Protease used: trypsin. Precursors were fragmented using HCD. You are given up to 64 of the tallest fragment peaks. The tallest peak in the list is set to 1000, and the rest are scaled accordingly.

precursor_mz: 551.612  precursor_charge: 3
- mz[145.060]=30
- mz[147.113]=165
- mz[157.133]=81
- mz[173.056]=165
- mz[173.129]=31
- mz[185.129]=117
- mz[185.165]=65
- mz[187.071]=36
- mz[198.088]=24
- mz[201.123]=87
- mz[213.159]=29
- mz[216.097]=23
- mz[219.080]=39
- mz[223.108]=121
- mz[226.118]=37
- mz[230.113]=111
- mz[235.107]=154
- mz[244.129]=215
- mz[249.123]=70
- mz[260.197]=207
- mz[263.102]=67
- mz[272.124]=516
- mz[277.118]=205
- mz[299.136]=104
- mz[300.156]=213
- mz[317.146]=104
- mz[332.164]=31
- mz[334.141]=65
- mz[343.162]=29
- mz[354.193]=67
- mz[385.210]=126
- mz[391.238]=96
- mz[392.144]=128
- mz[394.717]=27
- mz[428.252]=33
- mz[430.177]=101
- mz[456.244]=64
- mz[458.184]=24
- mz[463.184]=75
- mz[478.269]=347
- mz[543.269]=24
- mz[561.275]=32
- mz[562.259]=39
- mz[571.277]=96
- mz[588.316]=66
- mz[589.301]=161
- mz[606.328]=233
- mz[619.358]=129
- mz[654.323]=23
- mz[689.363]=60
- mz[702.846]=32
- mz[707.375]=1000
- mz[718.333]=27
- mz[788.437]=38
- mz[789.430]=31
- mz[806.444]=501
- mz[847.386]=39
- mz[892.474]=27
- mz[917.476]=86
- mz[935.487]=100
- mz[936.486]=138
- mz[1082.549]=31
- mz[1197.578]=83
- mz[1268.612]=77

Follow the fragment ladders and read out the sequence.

A neutral mass of 1651.814 Da follows from the precursor at m/z 551.612 with charge 3+.

With water plus a proton (19.018) as the starting point, the y ladder from the C-terminus reads:
y1 147.113: +128.095 = K
y2 260.197: +113.084 = L/I
y3 391.238: +131.041 = M
y4 478.269: +87.031 = S
y5 606.328: +128.059 = Q
y6 707.375: +101.047 = T
y7 806.444: +99.069 = V
y8 935.487: +129.043 = E
y9 1082.549: +147.062 = F
y10 1197.578: +115.029 = D
y11 1268.612: +71.034 = A
Step from the final y ion to the whole peptide (MH+): 384.21 = a gap (residues unknown)

Starting from a proton (1.007), the b series reads from the N-terminus:
b2 173.056: +172.049 = a gap, perhaps D + G
b3 272.124: +99.068 = V
b4 385.210: +113.086 = L/I
b5 456.244: +71.034 = A
b6 571.277: +115.033 = D
b7 718.333: +147.056 = F
b8 847.386: +129.053 = E

These steps get as far as [172.049 Da]VLADFEVTQSMLK, leaving the gaps open. Read L as L or I.

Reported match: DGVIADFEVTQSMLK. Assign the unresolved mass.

172.049 = DG (calculated 172.048)
The peptide's calculated mass is 1651.813 Da.

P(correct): 99%
What each peak is: 707.375 = y6, 272.124 = b3, 806.444 = y7, 478.269 = y4, 606.328 = y5, 244.129 = a3, 300.156 = internal IAD, 260.197 = y2, 277.118 = internal FE, 147.113 = y1, 173.056 = b2, 589.301 = y5-NH3, 235.107 = internal DF-CO, 392.144 = internal DFE, 385.210 = b4, 185.129 = internal IA, 230.113 = internal TQ, 317.146 = internal TQS, 299.136 = internal TQS-H2O, 935.487 = y8, 391.238 = y3, 571.277 = b6, 201.123 = internal VT, 917.476 = y8-H2O, 1197.578 = y10, 157.133 = internal IA-CO, 1268.612 = y11, 463.184 = internal ADFE, 249.123 = internal FE-CO, 263.102 = internal DF, 354.193 = y6(2+), 588.316 = y5-H2O, 185.165 = internal VI-CO, 334.141 = internal ADF, 456.244 = b5, 689.363 = y6-H2O, 219.080 = internal SM, 847.386 = b8, 788.437 = y7-H2O, 187.071 = internal AD, 428.252 = a5, 1082.549 = y9, 173.129 = internal VT-CO, 332.164 = internal SML, 145.060 = a2, 213.159 = internal VI, 718.333 = b7, 394.717 = y7-H2O(2+), 198.088 = internal QS-H2O, 216.097 = internal QS